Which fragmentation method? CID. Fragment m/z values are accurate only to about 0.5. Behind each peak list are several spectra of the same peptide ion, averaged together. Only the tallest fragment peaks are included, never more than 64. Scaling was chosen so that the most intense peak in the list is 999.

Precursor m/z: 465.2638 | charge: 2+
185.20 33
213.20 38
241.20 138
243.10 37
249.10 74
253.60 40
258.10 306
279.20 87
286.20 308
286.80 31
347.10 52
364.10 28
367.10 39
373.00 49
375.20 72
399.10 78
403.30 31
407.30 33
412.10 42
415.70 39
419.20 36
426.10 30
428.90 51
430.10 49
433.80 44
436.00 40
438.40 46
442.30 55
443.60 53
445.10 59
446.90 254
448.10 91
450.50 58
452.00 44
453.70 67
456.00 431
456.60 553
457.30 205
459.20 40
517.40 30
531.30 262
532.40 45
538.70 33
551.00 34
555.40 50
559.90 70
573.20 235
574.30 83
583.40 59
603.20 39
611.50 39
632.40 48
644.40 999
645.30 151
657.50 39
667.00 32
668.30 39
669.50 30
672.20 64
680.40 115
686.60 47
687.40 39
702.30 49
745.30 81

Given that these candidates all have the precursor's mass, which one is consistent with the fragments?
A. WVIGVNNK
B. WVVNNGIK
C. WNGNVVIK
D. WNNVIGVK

WVIGVNNK, listed as A. Ion matches (b and y): 8 for A, 2 for B, 1 for C and 1 for D.

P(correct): 0.90
Peaks accounted for:
y3 375.20
y5 531.30
y6 644.40
b2 286.20
b5 555.40
a2 258.10
p-H2O++ 456.60
y5 13C 532.40
y6 13C 645.30